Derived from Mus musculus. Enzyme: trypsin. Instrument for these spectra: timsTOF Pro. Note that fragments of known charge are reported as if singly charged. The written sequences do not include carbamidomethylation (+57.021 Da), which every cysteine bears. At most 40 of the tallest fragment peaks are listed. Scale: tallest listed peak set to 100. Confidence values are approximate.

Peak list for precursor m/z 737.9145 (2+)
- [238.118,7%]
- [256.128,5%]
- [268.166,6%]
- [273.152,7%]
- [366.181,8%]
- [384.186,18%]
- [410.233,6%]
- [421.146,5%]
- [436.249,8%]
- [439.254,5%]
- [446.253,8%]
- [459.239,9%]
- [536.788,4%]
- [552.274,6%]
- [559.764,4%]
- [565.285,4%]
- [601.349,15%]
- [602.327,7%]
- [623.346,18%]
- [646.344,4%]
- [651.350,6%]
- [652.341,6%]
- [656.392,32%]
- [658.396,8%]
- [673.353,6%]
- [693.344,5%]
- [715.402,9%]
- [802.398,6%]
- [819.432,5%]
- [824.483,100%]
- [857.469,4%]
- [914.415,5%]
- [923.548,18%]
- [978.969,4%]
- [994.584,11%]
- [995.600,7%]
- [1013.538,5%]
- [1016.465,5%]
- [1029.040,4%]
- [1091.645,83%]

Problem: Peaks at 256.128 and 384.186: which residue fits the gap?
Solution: For a gap of 128.058, the match is glutamine (Q), with residue mass 128.059.

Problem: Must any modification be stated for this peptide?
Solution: No.

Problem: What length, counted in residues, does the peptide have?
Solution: The peptide has 15 residues.

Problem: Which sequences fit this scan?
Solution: SPAQPAVPAPLADLK [99%]

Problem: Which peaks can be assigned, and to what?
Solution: [(238.12, "b3-H2O+"), (256.13, "b3+"), (268.17, "PAV internal"), (366.18, "b4-H2O+"), (384.19, "b4+"), (436.25, "PAVPA internal"), (446.25, "y4+"), (552.27, "b6+"), (601.35, "y12-H2O++"), (623.35, "a7+"), (651.35, "b7+"), (656.39, "y6+"), (802.40, "b9-NH3+"), (819.43, "b9+"), (824.48, "y8+"), (923.55, "y9+"), (994.58, "y10+"), (1091.65, "y11+")]

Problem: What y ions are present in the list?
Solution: y4, y6, y8, y9, y10 and y11.

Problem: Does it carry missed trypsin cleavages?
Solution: There are none.

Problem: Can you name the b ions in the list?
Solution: b3, b4, b6, b7 and b9.